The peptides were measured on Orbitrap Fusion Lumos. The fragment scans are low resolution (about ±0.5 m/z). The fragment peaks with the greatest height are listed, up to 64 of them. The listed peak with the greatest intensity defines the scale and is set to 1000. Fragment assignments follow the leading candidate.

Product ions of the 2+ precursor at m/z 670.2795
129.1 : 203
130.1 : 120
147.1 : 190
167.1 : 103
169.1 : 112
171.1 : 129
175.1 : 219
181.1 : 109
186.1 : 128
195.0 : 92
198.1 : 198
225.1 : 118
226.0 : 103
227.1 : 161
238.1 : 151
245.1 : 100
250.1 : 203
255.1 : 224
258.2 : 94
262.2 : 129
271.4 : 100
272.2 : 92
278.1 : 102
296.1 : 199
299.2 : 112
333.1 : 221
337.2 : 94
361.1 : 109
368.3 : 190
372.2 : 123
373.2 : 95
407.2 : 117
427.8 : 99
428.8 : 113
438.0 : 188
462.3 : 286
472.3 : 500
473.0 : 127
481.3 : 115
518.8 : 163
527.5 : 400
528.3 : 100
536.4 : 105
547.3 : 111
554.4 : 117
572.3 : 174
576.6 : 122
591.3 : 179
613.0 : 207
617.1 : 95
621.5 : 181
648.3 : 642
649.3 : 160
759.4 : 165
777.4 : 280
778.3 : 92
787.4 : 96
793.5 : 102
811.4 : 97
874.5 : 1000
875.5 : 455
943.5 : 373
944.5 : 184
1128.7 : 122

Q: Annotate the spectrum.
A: {"y1": 175.1, "y2": 262.2, "y3": 333.1, "y4": 462.3, "y5": 591.3, "y6": 648.3, "y7": 777.4, "y8": 874.5, "b2": 171.1, "b3": 299.2, "y7-H2O": 759.4, "y9-H3PO4": 943.5, "y9-H3PO4²⁺": 472.3, "b4-H3PO4": 368.3, "precursor-H3PO4²⁺": 621.5, "y6 isotope": 649.3, "y7 isotope": 778.3, "y8 isotope": 875.5, "y9-H3PO4 isotope": 944.5}

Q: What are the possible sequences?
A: LGQS(ph)PEGEEASR [99%]

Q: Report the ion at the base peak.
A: The peak at m/z 874.5 comes from y8, that is, the last 8 residues (PEGEEASR), charge 1+.